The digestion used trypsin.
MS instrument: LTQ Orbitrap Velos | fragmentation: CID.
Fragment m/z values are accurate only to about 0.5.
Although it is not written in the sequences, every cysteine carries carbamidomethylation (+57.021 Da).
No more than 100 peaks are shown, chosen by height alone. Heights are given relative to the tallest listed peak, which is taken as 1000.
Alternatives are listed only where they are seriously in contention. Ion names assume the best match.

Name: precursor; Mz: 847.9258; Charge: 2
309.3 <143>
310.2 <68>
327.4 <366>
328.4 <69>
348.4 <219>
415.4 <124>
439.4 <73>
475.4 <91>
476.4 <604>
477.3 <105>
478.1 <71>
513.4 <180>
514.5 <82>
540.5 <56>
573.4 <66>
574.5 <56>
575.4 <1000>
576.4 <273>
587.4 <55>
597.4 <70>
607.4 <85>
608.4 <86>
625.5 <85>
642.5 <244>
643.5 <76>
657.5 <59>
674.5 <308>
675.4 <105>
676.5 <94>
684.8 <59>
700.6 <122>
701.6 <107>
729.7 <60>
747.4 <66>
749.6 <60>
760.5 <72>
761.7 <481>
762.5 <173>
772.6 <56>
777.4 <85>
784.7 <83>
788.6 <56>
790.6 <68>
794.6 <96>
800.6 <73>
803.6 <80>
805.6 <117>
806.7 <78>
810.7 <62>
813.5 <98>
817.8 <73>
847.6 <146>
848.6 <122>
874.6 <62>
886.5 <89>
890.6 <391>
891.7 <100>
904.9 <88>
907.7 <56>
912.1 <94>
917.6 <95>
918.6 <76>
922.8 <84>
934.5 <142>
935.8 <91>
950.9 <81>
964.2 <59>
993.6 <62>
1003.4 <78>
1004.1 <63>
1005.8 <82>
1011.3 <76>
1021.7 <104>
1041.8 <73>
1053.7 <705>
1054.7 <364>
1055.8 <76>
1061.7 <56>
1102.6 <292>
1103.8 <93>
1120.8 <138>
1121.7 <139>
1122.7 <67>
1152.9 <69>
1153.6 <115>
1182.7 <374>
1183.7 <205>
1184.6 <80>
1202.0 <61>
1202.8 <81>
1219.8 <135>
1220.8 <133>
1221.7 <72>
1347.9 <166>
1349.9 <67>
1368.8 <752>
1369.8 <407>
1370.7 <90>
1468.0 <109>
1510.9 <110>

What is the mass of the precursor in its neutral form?
Subtract 1.00728 from the m/z and multiply the result by 2: 1693.837 Da.

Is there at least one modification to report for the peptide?
Yes. Modification(s): a heavy SILAC label on R13.

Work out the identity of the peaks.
[(348.4, "y2"), (476.4, "y3"), (575.4, "y4"), (674.5, "y5"), (761.7, "y6"), (890.6, "y7"), (1053.7, "y8"), (1182.7, "y9"), (1368.8, "y10"), (1468.0, "y11"), (327.4, "b3"), (513.4, "b4"), (642.5, "b5"), (805.6, "b6"), (934.5, "b7"), (1021.7, "b8"), (1120.8, "b9"), (1219.8, "b10"), (1347.9, "b11"), (1510.9, "b12"), (657.5, "y5-NH3"), (309.3, "b3-H2O"), (625.5, "b5-NH3"), (788.6, "b6-NH3"), (917.6, "b7-NH3"), (1102.6, "b9-H2O"), (993.6, "a8"), (477.3, "y3 isotope"), (514.5, "b4 isotope"), (576.4, "y4 isotope"), (643.5, "b5 isotope"), (675.4, "y5 isotope"), (762.5, "y6 isotope"), (806.7, "b6 isotope"), (891.7, "y7 isotope"), (1054.7, "y8 isotope"), (1183.7, "y9 isotope"), (1369.8, "y10 isotope")]

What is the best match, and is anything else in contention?
NLVWEYESVVQYR(+10) (prob. 0.99)

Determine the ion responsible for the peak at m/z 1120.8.
mz=1120.8; ion=b9; description=the first 9 residues (NLVWEYESV), charge 1+

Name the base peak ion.
For m/z 575.4, the assignment is y4: the last 4 residues (VQYR), charge 1+.